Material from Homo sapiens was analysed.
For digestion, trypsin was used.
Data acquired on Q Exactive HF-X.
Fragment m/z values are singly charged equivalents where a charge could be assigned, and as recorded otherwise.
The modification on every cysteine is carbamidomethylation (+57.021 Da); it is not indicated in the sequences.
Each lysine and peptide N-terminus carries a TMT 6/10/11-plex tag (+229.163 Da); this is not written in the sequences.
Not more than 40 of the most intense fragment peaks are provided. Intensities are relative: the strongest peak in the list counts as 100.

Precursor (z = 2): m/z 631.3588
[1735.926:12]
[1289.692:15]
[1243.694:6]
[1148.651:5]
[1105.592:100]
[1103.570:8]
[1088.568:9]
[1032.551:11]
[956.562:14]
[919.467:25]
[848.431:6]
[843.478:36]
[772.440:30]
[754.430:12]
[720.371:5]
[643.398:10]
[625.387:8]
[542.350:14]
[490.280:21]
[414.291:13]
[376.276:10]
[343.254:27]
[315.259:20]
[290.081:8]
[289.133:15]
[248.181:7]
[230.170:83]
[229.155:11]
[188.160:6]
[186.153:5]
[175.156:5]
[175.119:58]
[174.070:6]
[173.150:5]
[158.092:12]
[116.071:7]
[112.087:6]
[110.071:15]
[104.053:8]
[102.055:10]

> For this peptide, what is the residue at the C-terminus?
R = arginine.

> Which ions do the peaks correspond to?
230.170,intact tag
175.119,y1+
843.478,b6+
772.440,b5+
343.254,b1+
919.467,y8+
490.280,y4+
315.259,a1+
289.133,y2-NH3+
542.350,b3+
956.562,b7+
414.291,b2+
754.430,b5-H2O+
158.092,y1-NH3+
102.055,immonium E
643.398,b4+
625.387,b4-H2O+
104.053,immonium M
112.087,immonium R-NH3
848.431,y7+
720.371,y6+

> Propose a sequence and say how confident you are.
LAQTEALMR [0.99]

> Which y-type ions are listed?
y1, y4, y6, y7 and y8.

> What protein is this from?
Glucose-6-phosphate isomerase (GPI, P06744), residues 430 to 438.

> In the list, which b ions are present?
b1, b2, b3, b4, b5, b6 and b7.

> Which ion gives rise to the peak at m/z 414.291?
The peak at m/z 414.291 is the ion b2+, which here means the first 2 residues (LA), charge 1+.